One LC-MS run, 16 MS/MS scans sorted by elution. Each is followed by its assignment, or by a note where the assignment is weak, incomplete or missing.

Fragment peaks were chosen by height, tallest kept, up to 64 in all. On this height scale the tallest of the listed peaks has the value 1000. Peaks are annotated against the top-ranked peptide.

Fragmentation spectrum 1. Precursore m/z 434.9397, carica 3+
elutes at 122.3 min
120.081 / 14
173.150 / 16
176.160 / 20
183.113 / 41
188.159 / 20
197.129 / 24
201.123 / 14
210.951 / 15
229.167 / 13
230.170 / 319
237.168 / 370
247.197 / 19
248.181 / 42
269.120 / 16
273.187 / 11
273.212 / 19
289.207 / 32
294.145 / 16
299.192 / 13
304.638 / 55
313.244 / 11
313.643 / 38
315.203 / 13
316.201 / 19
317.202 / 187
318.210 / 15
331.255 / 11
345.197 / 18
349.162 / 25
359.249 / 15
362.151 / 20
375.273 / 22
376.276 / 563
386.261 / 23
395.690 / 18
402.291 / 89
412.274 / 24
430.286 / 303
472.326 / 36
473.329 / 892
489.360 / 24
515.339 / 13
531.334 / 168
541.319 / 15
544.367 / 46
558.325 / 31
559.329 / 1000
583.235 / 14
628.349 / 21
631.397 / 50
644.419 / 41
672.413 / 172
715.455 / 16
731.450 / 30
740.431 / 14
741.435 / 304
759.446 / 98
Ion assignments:
559.33  b3
473.33  y2
376.28  y1
237.17  y2++
230.17  cleaved tag
741.44  b5-H2O
430.29  b2
317.20  b1
672.41  b4
531.33  a3
759.45  b5
402.29  a2
631.40  y4
544.37  y3
183.11  int. IS-H2O
644.42  a4
289.21  a1
731.45  a5
412.27  b2-H2O
316.20  y4++
359.25  y1-NH3
541.32  b3-H2O
201.12  int. IS
Candidate peptides: {"(tmt)-SLEISAPK(tmt)": 0.99}
Molecular formula: C53[13C]8H105N11[15N]2O17; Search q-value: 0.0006; Organism: Homo sapiens; Termini: one end was not made by the enzyme; Order not fixed by the main ion series: none

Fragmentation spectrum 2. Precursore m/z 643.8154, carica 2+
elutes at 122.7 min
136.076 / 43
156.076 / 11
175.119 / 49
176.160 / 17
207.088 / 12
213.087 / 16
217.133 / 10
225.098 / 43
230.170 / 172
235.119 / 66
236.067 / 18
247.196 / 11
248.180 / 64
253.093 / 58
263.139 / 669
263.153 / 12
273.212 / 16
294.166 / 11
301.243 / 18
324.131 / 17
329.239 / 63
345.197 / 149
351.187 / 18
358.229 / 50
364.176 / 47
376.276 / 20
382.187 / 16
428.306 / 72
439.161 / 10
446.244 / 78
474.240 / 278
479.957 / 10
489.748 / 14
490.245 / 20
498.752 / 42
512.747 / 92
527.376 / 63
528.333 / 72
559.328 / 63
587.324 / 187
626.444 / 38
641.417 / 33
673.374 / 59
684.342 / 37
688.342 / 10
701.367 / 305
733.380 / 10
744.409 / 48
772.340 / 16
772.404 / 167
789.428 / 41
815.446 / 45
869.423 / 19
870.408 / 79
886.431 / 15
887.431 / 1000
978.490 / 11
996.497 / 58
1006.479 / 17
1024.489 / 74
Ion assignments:
887.43  b6
263.14  y2
701.37  b4
474.24  b2
587.32  b3
230.17  cleaved tag
772.40  b5
345.20  b1
512.75  b7++
870.41  b6-NH3
446.24  a2
1024.49  b7
235.12  int. HP
559.33  a3
673.37  a4
996.50  a7
253.09  int. DH
744.41  a5
225.10  int. DH-CO
684.34  b4-NH3
869.42  b6-H2O
1006.48  b7-H2O
324.13  int. ADH
382.19  y3-H2O
Candidate peptides: {"(tmt)-DELNADHPF": 0.99}
Molecular formula: C54[13C]4H84N13[15N]O19; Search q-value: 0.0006; Organism: Homo sapiens; Termini: one end was not made by the enzyme; Order not fixed by the main ion series: P8-F9

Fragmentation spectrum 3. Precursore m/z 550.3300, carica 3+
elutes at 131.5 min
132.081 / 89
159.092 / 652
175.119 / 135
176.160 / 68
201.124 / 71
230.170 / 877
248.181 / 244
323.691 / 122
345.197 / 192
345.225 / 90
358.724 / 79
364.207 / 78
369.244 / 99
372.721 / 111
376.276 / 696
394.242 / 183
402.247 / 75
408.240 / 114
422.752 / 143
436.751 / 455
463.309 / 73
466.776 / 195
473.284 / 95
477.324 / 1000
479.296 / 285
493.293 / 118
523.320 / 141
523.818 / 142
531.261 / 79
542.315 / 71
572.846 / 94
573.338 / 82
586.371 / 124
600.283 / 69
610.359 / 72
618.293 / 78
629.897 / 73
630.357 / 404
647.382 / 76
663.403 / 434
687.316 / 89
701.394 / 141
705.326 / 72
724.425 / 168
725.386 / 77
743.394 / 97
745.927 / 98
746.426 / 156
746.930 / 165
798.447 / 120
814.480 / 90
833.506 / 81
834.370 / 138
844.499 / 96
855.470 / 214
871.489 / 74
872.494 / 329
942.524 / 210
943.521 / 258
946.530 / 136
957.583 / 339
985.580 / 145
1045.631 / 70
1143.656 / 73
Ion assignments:
477.32  y2
230.17  cleaved tag
376.28  y1
159.09  immonium W
436.75  b7++
663.40  y3
630.36  b4-NH3
957.58  a8
872.49  b7
855.47  b7-NH3
985.58  b8
323.69  y3-NH3++
798.45  b6-NH3
493.29  b8++
408.24  b6++
372.72  b5++
844.50  a7
573.34  b3-NH3
833.51  y5
364.21  b5-NH3++
647.38  b4
Candidate peptides: {"(tmt)-RFGGPAGLWTK(tmt) as its M+1 isotope": 0.99}
Molecular formula: C72[13C]8H124N18[15N]2O17; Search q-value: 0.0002; Organism: Homo sapiens; Order not fixed by the main ion series: R1-G4

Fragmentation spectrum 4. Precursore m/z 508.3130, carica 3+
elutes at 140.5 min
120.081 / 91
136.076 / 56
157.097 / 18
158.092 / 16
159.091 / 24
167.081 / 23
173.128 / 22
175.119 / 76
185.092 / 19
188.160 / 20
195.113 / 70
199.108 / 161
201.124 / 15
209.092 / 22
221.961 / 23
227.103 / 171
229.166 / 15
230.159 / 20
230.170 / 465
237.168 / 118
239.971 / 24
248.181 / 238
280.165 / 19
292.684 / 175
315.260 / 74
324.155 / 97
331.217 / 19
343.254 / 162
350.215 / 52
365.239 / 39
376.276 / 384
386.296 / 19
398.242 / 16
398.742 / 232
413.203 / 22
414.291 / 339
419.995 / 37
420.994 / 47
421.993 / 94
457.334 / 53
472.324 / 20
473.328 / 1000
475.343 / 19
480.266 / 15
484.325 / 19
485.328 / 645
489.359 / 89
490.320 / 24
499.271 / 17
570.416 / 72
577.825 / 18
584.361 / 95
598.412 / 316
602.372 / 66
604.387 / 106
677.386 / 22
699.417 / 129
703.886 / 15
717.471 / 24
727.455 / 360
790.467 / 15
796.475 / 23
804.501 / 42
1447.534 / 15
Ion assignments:
473.33  y2
485.33  b3
230.17  cleaved tag
376.28  y1
727.46  b5
414.29  b2
598.41  b4
398.74  y5++
292.68  y3-H2O++
227.10  int. EP
343.25  b1
199.11  int. EP-CO
699.42  y4
237.17  y2++
324.16  int. EPP
584.36  y3-H2O
315.26  a1
570.42  a4
195.11  int. PP
602.37  y3
457.33  a3
350.22  y4++
796.48  y5
209.09  int. EP-H2O
386.30  a2
Candidate peptides: {"(tmt)-LAALEPPEPK(tmt)": 0.99}
Molecular formula: C65[13C]8H121N13[15N]2O19; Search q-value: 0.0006; Organism: Homo sapiens; Termini: one end was not made by the enzyme; Order not fixed by the main ion series: none

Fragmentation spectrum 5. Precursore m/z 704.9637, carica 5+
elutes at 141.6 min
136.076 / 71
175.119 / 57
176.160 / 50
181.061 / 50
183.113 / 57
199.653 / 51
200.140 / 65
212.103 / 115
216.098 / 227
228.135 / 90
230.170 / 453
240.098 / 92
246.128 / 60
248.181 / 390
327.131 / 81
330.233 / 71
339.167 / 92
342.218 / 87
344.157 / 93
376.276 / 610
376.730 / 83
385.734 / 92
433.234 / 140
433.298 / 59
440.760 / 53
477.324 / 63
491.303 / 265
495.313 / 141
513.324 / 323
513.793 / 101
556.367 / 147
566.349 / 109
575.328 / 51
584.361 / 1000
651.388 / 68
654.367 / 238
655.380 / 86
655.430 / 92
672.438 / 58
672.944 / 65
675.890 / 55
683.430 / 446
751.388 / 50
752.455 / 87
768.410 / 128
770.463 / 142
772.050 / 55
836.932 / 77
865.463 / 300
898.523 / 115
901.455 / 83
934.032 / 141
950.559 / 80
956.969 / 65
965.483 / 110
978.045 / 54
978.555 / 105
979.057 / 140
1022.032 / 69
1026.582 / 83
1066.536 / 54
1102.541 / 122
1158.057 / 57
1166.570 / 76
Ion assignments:
584.36  b4-CH4SO
376.28  y1
230.17  cleaved tag
683.43  b5-CH4SO
513.32  b3-CH4SO
865.46  y5
491.30  y2
654.37  y3
770.46  b6-CH4SO
433.23  y5++
768.41  y4
898.52  b7-CH4SO
965.48  y14++
344.16  int. SQQ
901.46  y13++
1026.58  b8-CH4SO
836.93  y12++
136.08  immonium Y
1022.03  y15++
956.97  y14-NH3++
1066.54  y7
751.39  y4-NH3
Candidate peptides: {"(tmt)-M(ox)LSAVSQQVQC(cam)IQEALREHSNPNYDK(tmt) as its M+1 isotope": 0.85}
Molecular formula: C143[13C]8H245N41[15N]2O49S2; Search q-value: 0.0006; Organism: Homo sapiens; Order not fixed by the main ion series: M1-C11, A15-H19, S20-N21

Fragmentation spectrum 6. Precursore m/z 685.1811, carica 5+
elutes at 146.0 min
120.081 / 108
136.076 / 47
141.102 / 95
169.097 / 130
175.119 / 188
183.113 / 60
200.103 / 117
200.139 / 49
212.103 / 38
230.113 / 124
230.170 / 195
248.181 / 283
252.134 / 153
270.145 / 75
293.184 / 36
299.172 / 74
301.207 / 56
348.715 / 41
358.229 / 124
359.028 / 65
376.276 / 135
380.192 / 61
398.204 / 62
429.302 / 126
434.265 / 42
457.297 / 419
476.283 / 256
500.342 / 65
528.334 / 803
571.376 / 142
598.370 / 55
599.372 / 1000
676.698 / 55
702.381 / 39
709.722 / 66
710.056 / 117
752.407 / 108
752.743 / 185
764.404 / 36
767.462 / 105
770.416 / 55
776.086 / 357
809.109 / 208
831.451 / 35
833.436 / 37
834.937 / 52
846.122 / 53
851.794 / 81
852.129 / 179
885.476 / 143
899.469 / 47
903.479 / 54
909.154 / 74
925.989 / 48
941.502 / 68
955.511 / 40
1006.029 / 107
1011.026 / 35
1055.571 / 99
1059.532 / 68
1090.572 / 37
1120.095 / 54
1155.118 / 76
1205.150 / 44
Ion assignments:
599.37  b5
528.33  b4
457.30  b3
776.09  y20+++
476.28  y4
809.11  y21+++
230.17  cleaved tag
175.12  y1
752.74  y19+++ iso1
852.13  y22+++ iso1
252.13  int. PAT-H2O
885.48  y23+++
571.38  a5
169.10  int. AP
429.30  a3
230.11  int. TQ
358.23  b2
710.06  y18+++ iso1
200.10  int. AQ
752.41  y19+++
1006.03  y17-NH3++
767.46  b7
1055.57  y18-NH3++
141.10  int. AP-CO
851.79  y22+++
1155.12  y20-NH3++
270.15  int. PAT
299.17  int. QVA
909.15  y24+++
1059.53  y9
941.50  y25+++
709.72  y18+++
500.34  a4
398.20  int. PATQ
301.21  b1
676.70  y17+++
834.94  y14-NH3++
955.51  y16-NH3++
212.10  int. TQ-H2O
833.44  y7
Candidate peptides: {"(tmt)-AGVAAPATQVAQVTLQSVQRRPELEDSTLR as its M+1 isotope": 0.95}
Molecular formula: C143[13C]4H251N44[15N]O48; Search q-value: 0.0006; Organism: Homo sapiens; Order not fixed by the main ion series: T14-R21, P22-E23, L24-D26, S27-L29

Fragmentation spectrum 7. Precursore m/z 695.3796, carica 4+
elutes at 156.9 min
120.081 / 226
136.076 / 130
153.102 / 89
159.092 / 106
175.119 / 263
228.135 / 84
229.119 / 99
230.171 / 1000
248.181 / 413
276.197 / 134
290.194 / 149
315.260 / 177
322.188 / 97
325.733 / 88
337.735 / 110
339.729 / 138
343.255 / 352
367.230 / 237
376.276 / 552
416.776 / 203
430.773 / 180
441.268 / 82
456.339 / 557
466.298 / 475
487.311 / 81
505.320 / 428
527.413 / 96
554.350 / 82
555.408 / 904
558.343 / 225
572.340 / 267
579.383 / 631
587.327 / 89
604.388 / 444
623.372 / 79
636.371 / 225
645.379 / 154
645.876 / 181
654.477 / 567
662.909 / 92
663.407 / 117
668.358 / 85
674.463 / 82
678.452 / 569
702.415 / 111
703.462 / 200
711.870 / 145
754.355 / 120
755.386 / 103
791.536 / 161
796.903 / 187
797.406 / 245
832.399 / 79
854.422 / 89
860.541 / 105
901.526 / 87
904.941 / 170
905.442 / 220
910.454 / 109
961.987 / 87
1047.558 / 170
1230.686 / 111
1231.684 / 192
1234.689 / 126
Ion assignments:
230.17  cleaved tag
579.38  b3
678.45  b4
466.30  b2
175.12  y1
367.23  b1
791.54  b5
290.19  b3++
711.87  y13++
339.73  b4++
136.08  immonium Y
755.39  y14++
901.53  y8
668.36  y12++
Candidate peptides: {"(tmt)-HVLVILTDM(ox)SSYAEALREVSAAR as its M+2 isotope": 0.90}
Molecular formula: C118[13C]4H203N32[15N]O38S; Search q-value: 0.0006; Order not fixed by the main ion series: L6-M9, Y12-A15, L16-A22

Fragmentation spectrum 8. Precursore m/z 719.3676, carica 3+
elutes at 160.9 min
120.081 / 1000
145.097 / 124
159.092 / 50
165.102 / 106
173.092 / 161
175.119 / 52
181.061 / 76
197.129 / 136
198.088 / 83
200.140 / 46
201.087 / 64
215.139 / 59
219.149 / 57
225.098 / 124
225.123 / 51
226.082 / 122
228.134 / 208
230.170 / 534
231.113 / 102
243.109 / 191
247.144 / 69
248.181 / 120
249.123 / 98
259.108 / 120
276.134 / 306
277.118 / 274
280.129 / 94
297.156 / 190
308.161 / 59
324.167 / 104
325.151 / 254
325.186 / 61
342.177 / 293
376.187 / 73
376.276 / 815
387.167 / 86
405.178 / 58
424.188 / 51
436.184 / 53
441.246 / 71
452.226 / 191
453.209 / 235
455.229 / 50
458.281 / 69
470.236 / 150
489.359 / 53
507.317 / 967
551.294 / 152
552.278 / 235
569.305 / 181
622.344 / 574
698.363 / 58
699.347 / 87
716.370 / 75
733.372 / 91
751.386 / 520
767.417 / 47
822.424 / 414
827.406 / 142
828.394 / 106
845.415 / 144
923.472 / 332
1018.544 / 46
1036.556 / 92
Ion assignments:
120.08  immonium F
507.32  y2
376.28  y1
622.34  y3
230.17  cleaved tag
751.39  y4
822.42  y5
923.47  y6
276.13  int. FQ
342.18  b3
277.12  int. FE
325.15  b3-NH3
453.21  b4-NH3
552.28  b5-NH3
228.13  int. VQ
452.23  b4-H2O
243.11  b2
569.31  b5
173.09  int. TA
551.29  b5-H2O
470.24  b4
845.42  b7
827.41  b7-H2O
197.13  int. LT-H2O
225.10  b2-H2O
145.10  int. TA-CO
226.08  b2-NH3
259.11  int. FE-H2O
828.39  b7-NH3
324.17  b3-H2O
249.12  int. FE-CO
1036.56  y7
733.37  y4-H2O
699.35  b6-NH3
387.17  int. EFQ-H2O
716.37  b6
376.19  int. VFE
441.25  int. NVQV
247.14  int. VF
201.09  int. AE
215.14  int. LT
405.18  int. EFQ
698.36  b6-H2O
219.15  int. VF-CO
424.19  int. FEF
1018.54  y7-H2O
200.14  int. VQ-CO
Candidate peptides: {"QNVQVFEFQLTAEDMK(tmt)": 0.99}
Molecular formula: C93[13C]4H151N22[15N]O30S; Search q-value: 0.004; Organism: Homo sapiens; Order not fixed by the main ion series: Q1-N2, F8-Q9

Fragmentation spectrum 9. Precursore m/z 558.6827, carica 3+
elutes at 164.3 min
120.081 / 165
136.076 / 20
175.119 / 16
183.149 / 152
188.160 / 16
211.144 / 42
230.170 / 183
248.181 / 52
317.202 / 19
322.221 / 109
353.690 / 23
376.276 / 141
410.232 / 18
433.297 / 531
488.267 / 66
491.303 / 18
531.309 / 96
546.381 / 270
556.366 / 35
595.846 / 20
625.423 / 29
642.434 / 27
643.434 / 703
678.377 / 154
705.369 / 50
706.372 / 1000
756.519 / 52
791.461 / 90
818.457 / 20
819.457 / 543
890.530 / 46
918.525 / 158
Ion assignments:
706.37  b6
643.43  y4
819.46  b7
433.30  y2
546.38  y3
230.17  cleaved tag
120.08  immonium F
918.53  b8
678.38  a6
183.15  int. LP-CO
376.28  y1
322.22  y4++
791.46  a7
488.27  b4
756.52  y5
890.53  a8
211.14  int. LP
625.42  y4-H2O
317.20  b1
Candidate peptides: {"(tmt)-SGGGAFLVLPLGK(tmt)": 0.99}
Molecular formula: C73[13C]8H134N16[15N]2O19; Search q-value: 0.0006; Organism: Homo sapiens; Termini: one end was not made by the enzyme; Order not fixed by the main ion series: A5-F6

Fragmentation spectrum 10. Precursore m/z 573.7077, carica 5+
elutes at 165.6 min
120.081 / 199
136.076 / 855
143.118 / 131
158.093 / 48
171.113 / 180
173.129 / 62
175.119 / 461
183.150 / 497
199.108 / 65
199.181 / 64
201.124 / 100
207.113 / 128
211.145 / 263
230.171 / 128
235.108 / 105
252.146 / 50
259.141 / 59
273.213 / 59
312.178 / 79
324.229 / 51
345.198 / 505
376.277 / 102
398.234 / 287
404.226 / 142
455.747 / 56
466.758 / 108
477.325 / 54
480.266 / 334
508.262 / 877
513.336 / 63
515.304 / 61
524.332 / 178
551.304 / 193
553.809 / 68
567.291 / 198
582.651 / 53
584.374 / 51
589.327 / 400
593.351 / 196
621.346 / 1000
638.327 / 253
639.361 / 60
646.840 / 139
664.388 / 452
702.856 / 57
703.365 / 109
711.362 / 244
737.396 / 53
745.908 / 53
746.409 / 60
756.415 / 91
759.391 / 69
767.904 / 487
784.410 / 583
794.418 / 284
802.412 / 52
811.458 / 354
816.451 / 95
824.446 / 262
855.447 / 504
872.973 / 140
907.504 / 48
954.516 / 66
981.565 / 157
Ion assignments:
621.35  b3
508.26  b2
136.08  immonium Y
784.41  b4
345.20  b1
855.45  b5
183.15  int. PL-CO
175.12  y1
480.27  a2
398.23  y6++
211.15  int. PL
593.35  a3
171.11  int. AV
524.33  y4
143.12  int. AV-CO
230.17  cleaved tag
207.11  int. YA-CO
235.11  int. YA
201.12  int. VT
756.42  a4
312.18  y2
954.52  b6
199.11  int. TP
173.13  int. VT-CO
639.36  y5
455.75  y7++
324.23  int. PLL
158.09  y1-NH3
Candidate peptides: {"(tmt)-DYIYAVTPLLEDALM(ox)DRDLVHR as its M+1 isotope": 0.80, "(tmt)-DYIYAVTP(ox)LLEDALMDRDLVHR as its M+1 isotope": 0.10}
Too few site-determining ions to place the modification firmly.
Organism: Homo sapiens

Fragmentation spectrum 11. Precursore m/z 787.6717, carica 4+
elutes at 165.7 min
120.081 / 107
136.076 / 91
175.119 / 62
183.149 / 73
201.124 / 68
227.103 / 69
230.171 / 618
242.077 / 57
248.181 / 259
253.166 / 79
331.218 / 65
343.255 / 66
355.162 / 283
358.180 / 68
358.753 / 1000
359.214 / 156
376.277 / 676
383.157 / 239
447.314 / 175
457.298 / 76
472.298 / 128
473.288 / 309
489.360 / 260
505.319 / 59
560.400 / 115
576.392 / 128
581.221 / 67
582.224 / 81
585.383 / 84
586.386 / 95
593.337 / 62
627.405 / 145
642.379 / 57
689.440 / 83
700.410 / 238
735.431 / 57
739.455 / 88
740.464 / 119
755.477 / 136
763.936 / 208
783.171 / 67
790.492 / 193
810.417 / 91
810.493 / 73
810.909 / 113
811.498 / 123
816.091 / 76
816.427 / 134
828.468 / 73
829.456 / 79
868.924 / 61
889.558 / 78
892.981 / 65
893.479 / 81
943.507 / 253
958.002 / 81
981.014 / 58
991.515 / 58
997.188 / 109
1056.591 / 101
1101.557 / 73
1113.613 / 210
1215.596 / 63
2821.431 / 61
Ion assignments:
358.75  y4++
376.28  y1
230.17  cleaved tag
473.29  y6++
700.41  b4
763.94  b11++
447.31  y2
359.21  b1
816.43  y19+++ iso1
472.30  b2
586.39  y3-NH3
810.42  y12++
585.38  b3
893.48  b13++ iso1
829.46  b5
816.09  y19+++
201.12  int. SL
331.22  a1
892.98  b13++
1215.60  b19++
593.34  b8++
981.01  y15++
Candidate peptides: {"(tmt)-EILDESLRLLDEEEATDNDLRAK(tmt) as its M+2 isotope": 0.99}
Molecular formula: C128[13C]8H227N33[15N]2O49; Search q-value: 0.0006; Organism: Homo sapiens; Order not fixed by the main ion series: S6-R8, L9-D11, E14-D17, N18-D19, L20-R21

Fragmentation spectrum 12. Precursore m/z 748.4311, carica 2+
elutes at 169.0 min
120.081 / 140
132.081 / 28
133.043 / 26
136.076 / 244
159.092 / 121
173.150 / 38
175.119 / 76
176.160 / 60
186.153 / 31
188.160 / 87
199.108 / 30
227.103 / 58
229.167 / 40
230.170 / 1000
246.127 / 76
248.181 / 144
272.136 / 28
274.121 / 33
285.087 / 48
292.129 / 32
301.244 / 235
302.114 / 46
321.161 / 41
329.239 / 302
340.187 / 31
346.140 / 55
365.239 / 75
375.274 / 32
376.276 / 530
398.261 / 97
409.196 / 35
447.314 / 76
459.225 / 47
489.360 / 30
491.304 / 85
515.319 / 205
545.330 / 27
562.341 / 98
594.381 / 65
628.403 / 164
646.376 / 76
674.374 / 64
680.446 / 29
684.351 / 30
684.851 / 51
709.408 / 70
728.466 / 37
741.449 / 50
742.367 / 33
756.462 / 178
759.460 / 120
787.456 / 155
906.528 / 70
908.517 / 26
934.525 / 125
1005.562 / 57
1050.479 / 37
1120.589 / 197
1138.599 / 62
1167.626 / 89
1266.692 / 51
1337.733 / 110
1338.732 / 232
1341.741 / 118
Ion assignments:
230.17  cleaved tag
376.28  y1
329.24  b1
301.24  a1
1120.59  b8
787.46  b5
120.08  immonium F
934.53  b6
759.46  a5
562.34  y3
398.26  b2
1167.63  y8
491.30  y2
646.38  a4
906.53  a6
709.41  y4
674.37  b4
1005.56  b7
346.14  int. S(-h2o)FE
459.23  int. S(-h2o)FEL
545.33  b3
Candidate peptides: {"(tmt)-VS(-h2o)FELFADK(tmt)": 0.80, "(tmt)-VSFE(-h2o)LFADK(tmt)": 0.05}
Too few site-determining ions to place the modification firmly.
Organism: Homo sapiens

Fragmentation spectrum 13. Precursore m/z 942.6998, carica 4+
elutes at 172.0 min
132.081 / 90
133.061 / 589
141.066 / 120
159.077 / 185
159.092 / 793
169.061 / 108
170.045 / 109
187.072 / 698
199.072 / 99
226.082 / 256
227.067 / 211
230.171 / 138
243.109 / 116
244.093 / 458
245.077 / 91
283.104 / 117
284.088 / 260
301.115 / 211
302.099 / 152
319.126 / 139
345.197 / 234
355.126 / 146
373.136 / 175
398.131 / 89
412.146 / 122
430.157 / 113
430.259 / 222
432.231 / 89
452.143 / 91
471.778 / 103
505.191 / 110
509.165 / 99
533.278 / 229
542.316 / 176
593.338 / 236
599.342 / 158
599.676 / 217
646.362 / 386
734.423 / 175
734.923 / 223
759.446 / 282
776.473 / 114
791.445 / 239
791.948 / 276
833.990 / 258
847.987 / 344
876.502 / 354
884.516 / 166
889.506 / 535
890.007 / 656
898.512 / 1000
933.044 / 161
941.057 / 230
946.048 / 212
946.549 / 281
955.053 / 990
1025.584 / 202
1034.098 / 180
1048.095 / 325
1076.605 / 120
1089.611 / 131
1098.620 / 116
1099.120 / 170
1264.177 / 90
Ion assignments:
159.09  immonium W
133.06  y1
244.09  y2-H2O
646.36  b4
759.45  b5
345.20  b1
533.28  b3
301.12  y3-H2O
373.14  int. EGDA
302.10  y3-NH3
319.13  y3
230.17  cleaved tag
430.16  y4-H2O
505.19  y5
245.08  y2-NH3
432.23  b2
Candidate peptides: {"(tmt)-DSTLIM(ox)QLLRDNLTLWTSENQGDEGDAGEGEN as its M+1 isotope": 0.80}

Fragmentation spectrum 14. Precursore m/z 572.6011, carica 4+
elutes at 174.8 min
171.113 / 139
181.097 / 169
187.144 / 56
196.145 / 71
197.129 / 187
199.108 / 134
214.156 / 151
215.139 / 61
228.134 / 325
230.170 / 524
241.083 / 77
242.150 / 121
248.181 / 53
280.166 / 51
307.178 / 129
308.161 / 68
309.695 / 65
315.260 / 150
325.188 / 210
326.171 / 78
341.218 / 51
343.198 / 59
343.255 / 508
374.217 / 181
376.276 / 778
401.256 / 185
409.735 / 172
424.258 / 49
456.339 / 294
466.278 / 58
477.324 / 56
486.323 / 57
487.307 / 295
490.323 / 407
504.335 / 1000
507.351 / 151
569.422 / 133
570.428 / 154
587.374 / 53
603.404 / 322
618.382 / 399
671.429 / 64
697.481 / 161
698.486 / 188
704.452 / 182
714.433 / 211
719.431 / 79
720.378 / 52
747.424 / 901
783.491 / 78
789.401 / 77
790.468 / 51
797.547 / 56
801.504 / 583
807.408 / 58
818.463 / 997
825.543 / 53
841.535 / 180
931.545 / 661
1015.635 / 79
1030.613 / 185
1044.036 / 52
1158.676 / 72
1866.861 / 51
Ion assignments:
504.34  y2
818.46  b5
747.42  b4
376.28  y1
931.55  b6
801.50  y5
230.17  cleaved tag
343.26  b1
490.32  b2
618.38  b3
228.13  int. VQ
603.40  y3
487.31  y2-NH3
325.19  int. QIT-H2O
197.13  int. IT-H2O
401.26  y5++
1030.61  b7
704.45  y4
181.10  int. PT-H2O
214.16  int. QI-CO
315.26  a1
171.11  int. PT-CO
199.11  int. PT
242.15  int. QI
1015.64  y7
719.43  a4
783.49  y5-H2O
1158.68  b8
215.14  int. IT
343.20  int. QIT
486.32  y2-H2O
187.14  int. IT-CO
790.47  a5
341.22  int. LVQ
Candidate peptides: {"(tmt)-IFQEALVQITLPTVQK(tmt) as its M+1 isotope": 0.99}
Molecular formula: C101[13C]8H182N22[15N]2O28; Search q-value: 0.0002; Organism: Homo sapiens; Order not fixed by the main ion series: T10-L11

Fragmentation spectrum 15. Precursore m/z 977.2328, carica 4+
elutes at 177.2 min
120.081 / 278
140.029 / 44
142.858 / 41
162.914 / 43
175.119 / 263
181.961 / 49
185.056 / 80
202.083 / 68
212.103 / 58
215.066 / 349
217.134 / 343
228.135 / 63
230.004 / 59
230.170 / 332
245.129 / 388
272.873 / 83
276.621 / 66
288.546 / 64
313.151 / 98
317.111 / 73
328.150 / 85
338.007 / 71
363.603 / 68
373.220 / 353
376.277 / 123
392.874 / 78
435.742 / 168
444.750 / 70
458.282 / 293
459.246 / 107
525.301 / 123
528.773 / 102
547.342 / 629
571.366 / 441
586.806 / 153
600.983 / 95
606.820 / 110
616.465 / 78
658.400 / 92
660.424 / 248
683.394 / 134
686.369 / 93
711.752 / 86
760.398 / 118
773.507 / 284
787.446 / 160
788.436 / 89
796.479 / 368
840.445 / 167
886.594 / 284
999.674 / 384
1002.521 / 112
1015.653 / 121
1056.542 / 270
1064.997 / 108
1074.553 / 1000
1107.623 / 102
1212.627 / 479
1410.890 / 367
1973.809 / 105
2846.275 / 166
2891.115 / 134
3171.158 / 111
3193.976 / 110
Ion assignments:
1074.55  b8
1212.63  y10-CH4SO
571.37  b3
230.17  cleaved tag
458.28  b2
120.08  immonium F
1056.54  b8-H2O
175.12  y1
840.45  y7-CH4SO
787.45  b5
459.25  y3
686.37  y5
658.40  b4
317.11  int. NSD
Candidate peptides: {"(tmt)-DLLSETADPFFVLNSDVIC(cam)DFPFQAM(ox)VQFHR as its M+2 isotope": 0.80}

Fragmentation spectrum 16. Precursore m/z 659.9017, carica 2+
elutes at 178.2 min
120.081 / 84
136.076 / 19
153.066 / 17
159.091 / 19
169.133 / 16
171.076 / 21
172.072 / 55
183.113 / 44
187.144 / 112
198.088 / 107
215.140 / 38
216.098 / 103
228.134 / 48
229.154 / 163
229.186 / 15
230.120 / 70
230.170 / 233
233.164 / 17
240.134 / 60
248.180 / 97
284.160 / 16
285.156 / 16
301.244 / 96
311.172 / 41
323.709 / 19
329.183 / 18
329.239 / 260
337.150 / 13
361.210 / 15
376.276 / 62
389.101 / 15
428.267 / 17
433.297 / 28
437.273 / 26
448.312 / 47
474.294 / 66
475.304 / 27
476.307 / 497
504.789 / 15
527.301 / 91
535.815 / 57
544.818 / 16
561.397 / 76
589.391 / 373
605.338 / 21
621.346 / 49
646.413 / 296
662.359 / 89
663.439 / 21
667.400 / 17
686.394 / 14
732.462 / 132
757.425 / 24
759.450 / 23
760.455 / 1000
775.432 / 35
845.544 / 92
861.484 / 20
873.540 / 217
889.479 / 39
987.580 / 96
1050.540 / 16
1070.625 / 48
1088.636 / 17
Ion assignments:
760.46  b5
476.31  b2
589.39  b3
646.41  b4
329.24  b1
230.17  cleaved tag
873.54  b6
732.46  a5
187.14  int. TL-CO
198.09  int. NT-H2O
216.10  int. NT
301.24  a1
987.58  b7
845.54  a6
120.08  immonium F
561.40  a3
172.07  int. GN
1070.63  b8-H2O
228.13  int. NL
448.31  a2
311.17  int. LNT-H2O
215.14  int. TL
329.18  int. LNT
1088.64  b8
285.16  int. IGN
Candidate peptides: {"(tmt)-VFIGNLNTLV": 0.99}
Molecular formula: C59[13C]4H104N13[15N]O16; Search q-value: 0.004; Termini: one end was not made by the enzyme; Order not fixed by the main ion series: L9-V10

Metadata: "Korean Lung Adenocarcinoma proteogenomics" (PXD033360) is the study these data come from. The sample comes from Homo sapiens. Recorded for this sample: material: lung tissue; clinical group: never-smoker lung adenocarcinoma without EGFR or ALK alteration; extract: tryptic peptides, high-pH reversed-phase fraction, global proteome; fraction: 3. Digestion was done with trypsin. Acquired on Q Exactive with HCD.